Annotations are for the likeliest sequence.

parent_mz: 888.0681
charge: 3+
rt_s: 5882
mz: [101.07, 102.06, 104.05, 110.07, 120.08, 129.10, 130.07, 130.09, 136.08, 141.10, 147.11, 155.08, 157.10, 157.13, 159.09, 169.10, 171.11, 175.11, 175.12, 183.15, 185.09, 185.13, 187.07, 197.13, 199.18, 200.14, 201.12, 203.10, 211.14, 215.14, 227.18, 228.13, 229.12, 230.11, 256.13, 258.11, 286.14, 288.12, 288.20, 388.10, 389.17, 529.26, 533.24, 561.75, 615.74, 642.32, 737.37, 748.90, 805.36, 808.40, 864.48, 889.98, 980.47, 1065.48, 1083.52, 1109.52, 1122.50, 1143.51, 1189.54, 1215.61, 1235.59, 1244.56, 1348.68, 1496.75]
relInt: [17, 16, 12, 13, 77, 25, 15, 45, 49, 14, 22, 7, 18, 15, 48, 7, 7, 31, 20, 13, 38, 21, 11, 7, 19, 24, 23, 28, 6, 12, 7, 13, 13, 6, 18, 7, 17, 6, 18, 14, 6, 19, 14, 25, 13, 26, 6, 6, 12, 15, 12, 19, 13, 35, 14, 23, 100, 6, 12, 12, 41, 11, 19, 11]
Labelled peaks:
mz,ion
147.11,y1 +K
529.26,y4 +HNM
805.36,y6 +FE
1065.48,y8 +PY
533.24,y8^2+
1122.50,y9 +G
561.75,y9^2+
1235.59,y10 +I
1348.68,y11 +L
203.10,b2 +TT
389.17,b4 +AD
129.10,y1-H2O
130.09,y1-NH3
185.09,b2-H2O
256.13,b3-H2O
175.11,a2
155.08,int. GP
171.11,int. IG
187.07,int. AD
199.18,int. LI-CO
227.18,int. LI
288.12,int. TAD
102.06,imm. E
104.05,imm. M
110.07,imm. H
120.08,imm. F
136.08,imm. Y
159.09,imm. W
Top candidate: TTADEWGENYFLIGPYFEHNMK
Conf.: 90%
Mods: none | Monoisotopic mass: 2661.1846 Da | Backbone bonds with an ion: 9 of 21 | Source protein: Glycogen [starch] synthase, liver (GYS2, P54840) | Species: Homo sapiens | Precursor neutral mass: 2661.182 Da

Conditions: organism=Homo sapiens. Sample details: material: kidney tissue; method: LC-MS/MS, Q Exactive HF. Digestion protease: trypsin. Precursor fragmentation: HCD.